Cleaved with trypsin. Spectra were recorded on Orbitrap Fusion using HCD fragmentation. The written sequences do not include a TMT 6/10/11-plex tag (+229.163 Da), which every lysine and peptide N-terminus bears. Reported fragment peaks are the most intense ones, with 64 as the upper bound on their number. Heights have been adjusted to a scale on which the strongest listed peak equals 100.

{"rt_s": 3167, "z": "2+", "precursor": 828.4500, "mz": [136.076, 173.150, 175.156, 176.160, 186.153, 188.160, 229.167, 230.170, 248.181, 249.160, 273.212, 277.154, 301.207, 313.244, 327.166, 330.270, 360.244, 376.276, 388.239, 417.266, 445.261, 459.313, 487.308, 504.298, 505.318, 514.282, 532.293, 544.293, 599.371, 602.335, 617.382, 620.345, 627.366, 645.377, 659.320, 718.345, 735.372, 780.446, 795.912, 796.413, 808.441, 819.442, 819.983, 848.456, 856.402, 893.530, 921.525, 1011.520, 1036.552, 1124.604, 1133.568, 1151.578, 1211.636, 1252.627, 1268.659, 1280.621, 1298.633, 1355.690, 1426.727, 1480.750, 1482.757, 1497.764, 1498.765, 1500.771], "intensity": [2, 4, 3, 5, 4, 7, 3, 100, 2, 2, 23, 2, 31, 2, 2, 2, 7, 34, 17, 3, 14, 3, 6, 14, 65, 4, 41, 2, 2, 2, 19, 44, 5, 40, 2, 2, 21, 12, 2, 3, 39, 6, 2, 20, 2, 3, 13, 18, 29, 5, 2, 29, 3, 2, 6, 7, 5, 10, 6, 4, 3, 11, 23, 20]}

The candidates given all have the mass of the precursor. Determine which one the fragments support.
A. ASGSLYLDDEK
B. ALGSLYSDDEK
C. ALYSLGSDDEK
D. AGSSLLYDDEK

Best fit: A

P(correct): 99%
Fragment assignments: imm. Y (136.076), cleaved tag (230.170), int LY-CO (249.160), a1 (273.212), int LY (277.154), b1 (301.207), a2 (360.244), y1 (376.276), b2 (388.239), a3 (417.266), b3 (445.261), y2-H2O (487.308), a4 (504.298), y2 (505.318), b4-H2O (514.282), b4 (532.293), y3-H2O (602.335), a5 (617.382), y3 (620.345), b5-H2O (627.366), b5 (645.377), y4-NH3 (718.345), y4 (735.372), a6 (780.446), b6 (808.441), precursor-H2O++ (819.442), y5 (848.456), a7 (893.530), b7 (921.525), y6 (1011.520), b8 (1036.552), y7 (1124.604), b9-H2O (1133.568), b9 (1151.578), y8 (1211.636), a10 (1252.627), y9 (1268.659), b10 (1280.621), y10 (1355.690)